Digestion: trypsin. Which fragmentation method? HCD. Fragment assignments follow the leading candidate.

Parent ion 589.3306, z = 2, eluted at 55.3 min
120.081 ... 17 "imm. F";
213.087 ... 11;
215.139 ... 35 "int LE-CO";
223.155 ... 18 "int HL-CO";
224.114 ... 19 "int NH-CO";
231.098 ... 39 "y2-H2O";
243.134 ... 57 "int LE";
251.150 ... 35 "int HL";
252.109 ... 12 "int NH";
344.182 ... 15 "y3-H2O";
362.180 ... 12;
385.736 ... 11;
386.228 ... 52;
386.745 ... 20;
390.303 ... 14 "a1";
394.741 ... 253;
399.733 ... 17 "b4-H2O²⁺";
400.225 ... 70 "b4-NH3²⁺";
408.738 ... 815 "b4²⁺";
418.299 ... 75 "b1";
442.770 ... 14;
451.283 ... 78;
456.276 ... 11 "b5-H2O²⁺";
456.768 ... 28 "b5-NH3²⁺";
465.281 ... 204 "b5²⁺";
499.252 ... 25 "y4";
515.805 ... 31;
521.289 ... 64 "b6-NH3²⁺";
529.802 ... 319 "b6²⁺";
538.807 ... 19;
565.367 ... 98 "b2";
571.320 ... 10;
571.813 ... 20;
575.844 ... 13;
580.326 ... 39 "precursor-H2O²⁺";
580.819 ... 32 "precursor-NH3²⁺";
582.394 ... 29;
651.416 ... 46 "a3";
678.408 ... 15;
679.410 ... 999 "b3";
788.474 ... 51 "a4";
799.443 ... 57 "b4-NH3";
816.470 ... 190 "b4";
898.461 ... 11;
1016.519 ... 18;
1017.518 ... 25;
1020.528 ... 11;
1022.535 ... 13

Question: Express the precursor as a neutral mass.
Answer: 1176.647 Da, found by subtracting 1.00728 from the m/z and multiplying the difference by 2.

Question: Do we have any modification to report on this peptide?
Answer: Yes. Modification list: a TMTpro tag on the N-terminus.

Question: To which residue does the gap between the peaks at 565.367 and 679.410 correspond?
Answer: Between the peaks lies a gap of 114.043, matching asparagine (N), for which the residue mass is 114.043.

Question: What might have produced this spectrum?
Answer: [TMTpro]-LFNHLET, secure

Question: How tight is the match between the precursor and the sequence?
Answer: The mass error is +0.2 ppm, as the calculated m/z is 589.3305.